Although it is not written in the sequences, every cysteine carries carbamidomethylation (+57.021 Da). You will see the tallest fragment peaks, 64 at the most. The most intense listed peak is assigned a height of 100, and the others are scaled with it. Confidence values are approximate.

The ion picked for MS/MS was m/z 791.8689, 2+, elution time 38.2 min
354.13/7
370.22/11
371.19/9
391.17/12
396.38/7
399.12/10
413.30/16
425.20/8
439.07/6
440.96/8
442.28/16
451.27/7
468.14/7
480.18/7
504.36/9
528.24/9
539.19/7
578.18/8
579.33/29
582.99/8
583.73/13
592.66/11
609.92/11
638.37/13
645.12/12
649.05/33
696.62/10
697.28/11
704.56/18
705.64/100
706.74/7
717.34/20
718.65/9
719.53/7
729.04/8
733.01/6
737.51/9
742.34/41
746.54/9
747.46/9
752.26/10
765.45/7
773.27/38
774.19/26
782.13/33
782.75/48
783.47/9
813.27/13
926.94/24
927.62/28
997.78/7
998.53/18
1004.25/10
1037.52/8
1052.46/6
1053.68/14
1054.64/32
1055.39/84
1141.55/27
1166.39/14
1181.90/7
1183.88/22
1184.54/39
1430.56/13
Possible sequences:
1. GDLLEGANAYHCEK(+6.02)	very strong
Molecular formula: C60[13C]6H101N19O24S | Calculated mass: 1581.7189 Da | Precursor mass error: +2.8 ppm | Backbone bonds with an ion: 10 of 13 | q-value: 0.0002 | Observed mass: 1581.723 Da | Residues whose order the peaks leave open: G1-D2, C12-E13
Peak identities: 399.12: b4, 425.20: y3-NH3, 442.28: y3, 528.24: b5, 579.33: y4, 638.37: b7-H2O, 705.64: y12++, 742.34: y5, 752.26: b8-H2O, 782.75: p-H2O++, 813.27: y6, 927.62: y7, 998.53: y8, 1037.52: y9-H2O, 1055.39: y9, 1141.55: b11, 1184.54: y10, 1430.56: b13

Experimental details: Species: Mus musculus. TtT/GF cells SILAC-labelled (light Arg/Lys vs 13C6 Arg/Lys); vehicle (light) mixed with TGFβ or SB431542 (heavy) samples; proteins fractionated into about 24 fractions; LC-MS/MS on LTQ Orbitrap. The sample: strain: TtT/GF; material: cultured cells; silac mix: vehicle (light) and SB431542 TGFβ receptor I inhibitor (heavy); fraction: fraction 4. Proteins were subjected to digestion with trypsin. Instrument = LTQ Orbitrap. Fragment masses are of low resolution, good to about 0.5 m/z.